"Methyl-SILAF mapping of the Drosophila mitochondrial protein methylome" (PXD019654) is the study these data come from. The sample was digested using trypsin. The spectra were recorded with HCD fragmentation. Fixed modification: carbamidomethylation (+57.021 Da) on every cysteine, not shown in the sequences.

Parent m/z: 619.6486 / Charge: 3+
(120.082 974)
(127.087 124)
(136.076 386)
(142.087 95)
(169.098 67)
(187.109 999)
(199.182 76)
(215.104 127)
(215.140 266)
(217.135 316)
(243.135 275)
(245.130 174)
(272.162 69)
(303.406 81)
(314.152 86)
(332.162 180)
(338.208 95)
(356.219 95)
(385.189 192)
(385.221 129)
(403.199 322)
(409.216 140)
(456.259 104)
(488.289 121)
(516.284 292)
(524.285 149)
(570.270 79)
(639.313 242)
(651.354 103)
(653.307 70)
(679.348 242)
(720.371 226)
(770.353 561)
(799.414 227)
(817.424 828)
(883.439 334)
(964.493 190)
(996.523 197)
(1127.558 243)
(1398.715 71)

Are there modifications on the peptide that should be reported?
None.

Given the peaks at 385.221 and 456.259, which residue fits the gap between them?
Observed 71.038, residue mass 71.037, matched to alanine (A).

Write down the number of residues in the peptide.
A total of 16 residues.

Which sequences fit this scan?
DVPFSAIYFPTYAHTK, probability 99%

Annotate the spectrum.
* 120.082 = imm. F
* 136.076 = imm. Y
* 187.109 = a2
* 215.104 = b2
* 217.135 = int. PF-CO
* 245.130 = int. PF
* 272.162 = int. SAI
* 314.152 = int. PFS-H2O
* 332.162 = int. PFS
* 385.221 = y3
* 403.199 = int. PFSA
* 409.216 = y7^2
* 456.259 = y4
* 516.284 = int. PFSAI
* 570.270 = int. PTYAH
* 679.348 = int. PFSAIY
* 720.371 = y6
* 799.414 = y7-H2O
* 817.424 = y7
* 964.493 = y8
* 1127.558 = y9
* 1398.715 = y12
Looks chimeric with: ELLLMDTTFR (2+, m/z 619.83): b2 243.135, b3 356.219, y4 524.285, y5 639.313, y6 770.353, y7 883.439, y8 996.523